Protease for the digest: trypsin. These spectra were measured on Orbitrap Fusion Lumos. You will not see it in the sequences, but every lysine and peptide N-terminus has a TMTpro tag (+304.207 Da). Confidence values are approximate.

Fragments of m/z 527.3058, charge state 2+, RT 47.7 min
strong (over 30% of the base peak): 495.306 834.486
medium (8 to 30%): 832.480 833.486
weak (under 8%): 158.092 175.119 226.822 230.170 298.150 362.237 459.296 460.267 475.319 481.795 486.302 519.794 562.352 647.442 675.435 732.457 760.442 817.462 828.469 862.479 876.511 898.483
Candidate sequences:
1. GLSLGM[+15.9949]R - good
Mods: oxidation on M6
Precursor error: -0.2 ppm
Intensity explained: 55%
Bond coverage: 6 of 6
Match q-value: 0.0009
Residues whose order the peaks leave open: none
Annotated peaks:
y1-NH3	158.092
y1	175.119
b1	362.237
b2	475.319
p-CH4SO^2	495.306
b3	562.352
a4	647.442
b4	675.435
b5	732.457